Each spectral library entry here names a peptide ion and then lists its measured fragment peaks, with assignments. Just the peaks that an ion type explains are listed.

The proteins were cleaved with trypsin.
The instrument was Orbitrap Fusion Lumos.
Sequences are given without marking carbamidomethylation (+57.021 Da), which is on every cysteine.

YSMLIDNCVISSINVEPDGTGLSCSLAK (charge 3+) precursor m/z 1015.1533
186.12	5	int. NV-CO
201.12	4	y2-NH3
213.09	4	int. PD
214.12	4	int. NV
218.15	4	y2
228.13	5	int. IN
251.10	4	b2
315.17	3	int. SIN
343.16	4	int. IDN
364.13	12	b3-H2O
382.14	7	b3
467.23	5	a4
489.17	3	int. DNCV
495.23	9	b4
578.30	8	y5
665.33	21	y6
778.40	5	y7
820.35	3	b7-NH3
835.43	16	y8
936.47	8	y9
993.50	28	y10
997.42	8	b8
1078.48	4	b9-H2O
1096.47	5	b9
1108.52	8	y11
1187.56	11	y12-H2O
1205.58	100	y12
1316.60	7	y13-H2O
1334.62	12	y13
1433.69	4	y14
Conf.: 99%

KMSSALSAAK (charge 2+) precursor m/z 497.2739
104.05	11	imm M
129.10	100	y1-H2O
130.09	31	y1-NH3
147.11	63	y1
218.15	13	y2
289.19	10	y3
330.15	9	b3-NH3
376.22	11	y4
734.40	70	y8
865.44	73	y9
Conf.: 99%

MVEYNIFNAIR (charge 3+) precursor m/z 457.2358
136.08	12	imm Y
175.12	25	y1
186.09	6	int. NA
200.14	4	int. NI-CO
203.12	31	a2
228.13	4	int. NI
229.12	5	int. VE
231.12	21	b2
262.12	9	int. FN
265.12	6	int. EY-CO
271.18	9	y2-NH3
275.10	8	int. EY-H2O
278.11	9	int. YN
288.20	10	y2
293.11	5	int. EY
299.17	5	int. NAI
333.16	5	int. FNA
342.21	4	y3-NH3
359.24	24	y3
360.16	30	b3
389.15	11	int. EYN-H2O
407.15	9	int. EYN
473.28	100	y4
520.24	3	int. EYNI
523.22	7	b4
603.32	11	y5-NH3
620.35	88	y5
637.27	8	b5
733.44	5	y6
750.36	4	b6
Conf.: 99%